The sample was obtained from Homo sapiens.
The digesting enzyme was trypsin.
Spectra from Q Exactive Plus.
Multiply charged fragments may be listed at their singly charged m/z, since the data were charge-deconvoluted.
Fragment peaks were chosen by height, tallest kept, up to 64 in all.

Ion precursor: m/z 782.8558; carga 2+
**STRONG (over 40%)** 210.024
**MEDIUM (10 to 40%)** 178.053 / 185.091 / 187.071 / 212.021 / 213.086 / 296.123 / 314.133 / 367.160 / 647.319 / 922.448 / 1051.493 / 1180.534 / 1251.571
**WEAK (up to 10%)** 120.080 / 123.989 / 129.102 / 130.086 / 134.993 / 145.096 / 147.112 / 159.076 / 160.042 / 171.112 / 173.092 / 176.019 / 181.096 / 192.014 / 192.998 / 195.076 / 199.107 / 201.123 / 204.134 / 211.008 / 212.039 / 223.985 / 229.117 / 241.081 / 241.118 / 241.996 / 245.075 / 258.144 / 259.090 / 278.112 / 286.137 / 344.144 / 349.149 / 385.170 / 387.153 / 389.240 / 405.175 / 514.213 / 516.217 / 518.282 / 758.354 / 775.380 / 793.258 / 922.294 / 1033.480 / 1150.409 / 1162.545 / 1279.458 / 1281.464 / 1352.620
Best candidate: DPTAEQ[Deamidated]FQEELEK
P(correct): 99%
Modified residues: deamidation on Q6
Precursor error: +1.9 ppm
Intensity explained: 48%
Cleavages seen: 10 of 12
Protein: Caspase-14 (CASP14, P31944)
Location: 55-67
Neutral mass: 1563.697 Da
Identified fragments:
y1 +K: 147.112
y3 +LE: 389.240
y4 +E: 518.282
y5 +E: 647.319
y6 +Q: 775.380
y7 +F: 922.448
y8 +Q[Deamidated]: 1051.493
y9 +E: 1180.534
y10 +A: 1251.571
y11 +T: 1352.620
b2 +DP: 213.086
b3 +T: 314.133
b4 +A: 385.170
b5 +E: 514.213
y1-H2O: 129.102
y1-NH3: 130.086
y2-H2O: 258.144
y6-NH3: 758.354
y8-H2O: 1033.480
b2-H2O: 195.076
b3-H2O: 296.123
b4-H2O: 367.160
a2: 185.091
a3: 286.137
TA-CO internal: 145.096
PT-CO internal: 171.112
TA internal: 173.092
PT-H2O internal: 181.096
PT internal: 199.107
EQ[Deamidated]-H2O internal: 241.081
EQ[Deamidated] internal: 259.090
Q[Deamidated]FQ internal: 405.175
imm F: 120.080